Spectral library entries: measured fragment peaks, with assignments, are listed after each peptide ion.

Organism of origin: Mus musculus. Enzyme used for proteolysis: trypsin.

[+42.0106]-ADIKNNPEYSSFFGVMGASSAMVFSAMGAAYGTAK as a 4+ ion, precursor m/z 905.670
m/z 104.053 (I=15) [imm M] m/z 120.081 (I=100) [imm F] m/z 129.102 (I=14) [y1-H2O]
m/z 130.087 (I=5) [y1-NH3] m/z 136.076 (I=50) [imm Y] m/z 147.113 (I=9) [y1]
m/z 159.091 (I=6) m/z 175.119 (I=8) m/z 183.149 (I=5)
m/z 185.165 (I=6) m/z 189.069 (I=6) [internal MG] m/z 205.096 (I=5) [internal FG]
m/z 207.113 (I=7) m/z 213.159 (I=5) m/z 218.149 (I=8) [y2]
m/z 260.105 (I=6) [internal MGA] m/z 295.144 (I=5) [internal FF] m/z 304.128 (I=5)
m/z 314.170 (I=7) [a3] m/z 319.199 (I=8) [y3] m/z 342.165 (I=14) [b3]
m/z 345.212 (I=13) m/z 376.218 (I=22) [y4] m/z 454.210 (I=8) [b8-NH3²⁺]
m/z 462.725 (I=17) [b8²⁺] m/z 495.268 (I=7) m/z 539.285 (I=24) [y5]
m/z 544.253 (I=15) [b9²⁺] m/z 579.270 (I=6) m/z 587.772 (I=5) [b10²⁺]
m/z 601.334 (I=5) m/z 610.318 (I=19) [y6] m/z 613.277 (I=14)
m/z 622.278 (I=7) [b11-H2O²⁺] m/z 681.346 (I=14) m/z 682.336 (I=5)
m/z 695.823 (I=12) [b12-H2O²⁺] m/z 698.346 (I=30) [b6] m/z 738.378 (I=63) [y8]
m/z 746.348 (I=7) m/z 806.866 (I=8) [b14²⁺] m/z 869.419 (I=41) [y9]
m/z 907.424 (I=6) [b8-NH3] m/z 924.441 (I=40) [b8] m/z 940.448 (I=25) [y10]
m/z 959.453 (I=10) m/z 966.464 (I=5) m/z 974.485 (I=5)
m/z 1027.490 (I=38) [y11] m/z 1070.468 (I=5) [b9-NH3] m/z 1072.534 (I=7)
m/z 1087.508 (I=13) [b9] m/z 1156.545 (I=8) m/z 1157.518 (I=5) [b10-NH3]
m/z 1174.556 (I=52) m/z 1186.633 (I=6) m/z 1243.562 (I=19) [b11-H2O]
m/z 1261.570 (I=8) [b11] m/z 1273.629 (I=17) [y13] m/z 1404.667 (I=12) [y14]
m/z 1408.641 (I=7) [b12] m/z 1475.703 (I=6) [y15] m/z 1562.724 (I=5) [y16]
m/z 1649.772 (I=5) [y17]
Match probability: 99%

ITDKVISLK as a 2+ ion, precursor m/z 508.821
m/z 101.071 (I=16) m/z 102.055 (I=11) m/z 110.072 (I=25)
m/z 112.087 (I=7) m/z 115.087 (I=16) m/z 120.081 (I=35)
m/z 127.050 (I=8) m/z 129.066 (I=10) m/z 129.102 (I=100) [y1-H2O]
m/z 130.086 (I=35) [y1-NH3] m/z 136.076 (I=32) m/z 141.102 (I=10)
m/z 142.123 (I=12) m/z 143.118 (I=9) m/z 147.113 (I=47) [y1]
m/z 155.081 (I=8) m/z 157.133 (I=7) m/z 158.092 (I=7)
m/z 159.091 (I=9) m/z 173.128 (I=11) m/z 175.119 (I=49)
m/z 187.144 (I=30) [a2] m/z 197.128 (I=8) [b2-H2O] m/z 199.180 (I=7)
m/z 201.123 (I=12) m/z 215.139 (I=16) [b2] m/z 218.149 (I=7)
m/z 226.118 (I=26) m/z 240.097 (I=8) m/z 244.130 (I=11)
m/z 260.196 (I=10) [y2] m/z 303.177 (I=7) m/z 315.203 (I=22)
m/z 347.229 (I=17) [y3] m/z 401.756 (I=12) [y7²⁺] m/z 407.202 (I=10)
m/z 421.720 (I=22) m/z 426.239 (I=13) m/z 434.750 (I=10)
m/z 452.280 (I=47) [y8²⁺] m/z 460.311 (I=19) [y4] m/z 471.128 (I=11)
m/z 490.780 (I=11) m/z 499.294 (I=24) m/z 499.792 (I=35)
m/z 500.283 (I=13) m/z 511.333 (I=7) m/z 529.310 (I=22)
m/z 530.299 (I=12) m/z 541.289 (I=9) m/z 542.280 (I=7)
m/z 544.182 (I=21) m/z 557.332 (I=11) [b5] m/z 559.380 (I=20) [y5]
m/z 643.368 (I=17) m/z 657.267 (I=19) m/z 687.479 (I=16) [y6]
m/z 688.353 (I=8) m/z 745.380 (I=22) m/z 753.454 (I=7)
m/z 757.455 (I=9) [b7] m/z 771.427 (I=8) m/z 802.503 (I=43) [y7]
m/z 903.552 (I=42) [y8]
Match probability: 99%

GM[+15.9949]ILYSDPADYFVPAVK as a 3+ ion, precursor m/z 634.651
m/z 110.072 (I=12) m/z 120.081 (I=66) [imm F] m/z 124.039 (I=24)
m/z 129.102 (I=23) [y1-H2O] m/z 130.086 (I=9) [y1-NH3] m/z 136.076 (I=78) [imm Y]
m/z 141.102 (I=28) [internal PA-CO] m/z 143.118 (I=6) m/z 147.113 (I=15) [y1]
m/z 157.134 (I=9) m/z 159.091 (I=9) m/z 169.097 (I=38) [internal PA]
m/z 175.119 (I=15) m/z 183.149 (I=5) m/z 188.038 (I=22)
m/z 197.128 (I=5) [internal VP] m/z 199.180 (I=7) [internal IL-CO] m/z 201.123 (I=6)
m/z 205.064 (I=57) [b2] m/z 226.119 (I=30) m/z 227.175 (I=6) [internal IL]
m/z 246.181 (I=12) [y2] m/z 249.159 (I=9) [internal LY-CO] m/z 251.102 (I=13) [internal YS]
m/z 268.166 (I=18) [internal VPA] m/z 277.154 (I=5) [internal LY] m/z 279.098 (I=6) [internal DY]
m/z 283.144 (I=6) m/z 284.123 (I=29) [internal DPA] m/z 290.153 (I=7) [a3]
m/z 311.207 (I=28) m/z 318.148 (I=41) [b3] m/z 339.202 (I=12)
m/z 390.245 (I=6) m/z 399.154 (I=5) [internal DPAD] m/z 403.237 (I=6) [a4]
m/z 414.271 (I=100) [y4] m/z 426.165 (I=12) [internal DYF] m/z 431.232 (I=15) [b4]
m/z 440.251 (I=6) m/z 447.193 (I=5) m/z 481.214 (I=7)
m/z 513.339 (I=23) [y5] m/z 551.334 (I=13) m/z 553.796 (I=9) [y10²⁺]
m/z 566.305 (I=7) m/z 586.854 (I=11) m/z 594.290 (I=10) [b5]
m/z 602.401 (I=12) m/z 626.376 (I=7) m/z 649.250 (I=6)
m/z 660.408 (I=27) [y6] m/z 717.428 (I=18) m/z 796.354 (I=11) [b7]
m/z 823.469 (I=18) [y7] m/z 830.509 (I=16) m/z 876.478 (I=6)
m/z 877.477 (I=7) m/z 931.557 (I=62) m/z 938.500 (I=24) [y8]
m/z 1009.536 (I=8) [y9] m/z 1101.661 (I=30) m/z 1106.578 (I=7) [y10]
m/z 1172.700 (I=17)
Match probability: 99%